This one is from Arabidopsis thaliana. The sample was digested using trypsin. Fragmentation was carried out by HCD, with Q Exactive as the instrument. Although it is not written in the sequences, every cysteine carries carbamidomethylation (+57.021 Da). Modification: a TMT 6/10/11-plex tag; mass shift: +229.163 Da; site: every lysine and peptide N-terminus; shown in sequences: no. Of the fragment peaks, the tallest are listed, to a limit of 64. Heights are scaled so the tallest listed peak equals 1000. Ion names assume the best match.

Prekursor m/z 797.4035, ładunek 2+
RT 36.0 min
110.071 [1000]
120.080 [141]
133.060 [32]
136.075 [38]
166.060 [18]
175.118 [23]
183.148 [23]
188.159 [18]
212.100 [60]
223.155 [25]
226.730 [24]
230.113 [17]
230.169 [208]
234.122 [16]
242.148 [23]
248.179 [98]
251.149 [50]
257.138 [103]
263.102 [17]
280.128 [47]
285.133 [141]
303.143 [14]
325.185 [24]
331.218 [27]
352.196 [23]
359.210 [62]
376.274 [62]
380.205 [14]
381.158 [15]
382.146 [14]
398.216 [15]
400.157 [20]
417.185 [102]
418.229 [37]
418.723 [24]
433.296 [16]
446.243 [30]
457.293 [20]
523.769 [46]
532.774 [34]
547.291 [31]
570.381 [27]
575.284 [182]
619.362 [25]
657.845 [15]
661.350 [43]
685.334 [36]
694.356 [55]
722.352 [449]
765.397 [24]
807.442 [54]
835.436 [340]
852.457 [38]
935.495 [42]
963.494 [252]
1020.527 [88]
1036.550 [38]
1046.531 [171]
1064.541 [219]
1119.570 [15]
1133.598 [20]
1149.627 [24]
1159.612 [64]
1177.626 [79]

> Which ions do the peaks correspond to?
immonium H = 110.07, b(4) = 722.35, b(5) = 835.44, b(6) = 963.49, b(7) = 1064.54, intact tag = 230.17, b(3) = 575.28, b(7)-H2O = 1046.53, int HF = 285.13, immonium F = 120.08, int HF-CO = 257.14, y(3) = 417.19, b(8) = 1177.63, b(8)-H2O = 1159.61, b(1) = 359.21, int QT-H2O = 212.10, a(4) = 694.36, a(5) = 807.44, int LH = 251.15, y(2) = 280.13, a(6) = 935.50, a(7) = 1036.55, y(1) = 133.06, a(3) = 547.29, b(2) = 446.24, a(1) = 331.22, int LH-CO = 223.16, a(8) = 1149.63, int TLH = 352.20, int LQ = 242.15, y(3)-NH3 = 400.16, int QT = 230.11, y(2)-NH3 = 263.10, int LHF = 398.22, b(9)++ = 657.85

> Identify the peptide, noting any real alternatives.
ESEFLQTLHFN
ID confidence: 0.99

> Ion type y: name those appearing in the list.
y1, y2 and y3.

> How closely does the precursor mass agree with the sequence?
Against the calculated m/z of 797.4092, the error is -7.1 ppm.

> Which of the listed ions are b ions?
b1, b2, b3, b4, b5, b6, b7, b8 and b9.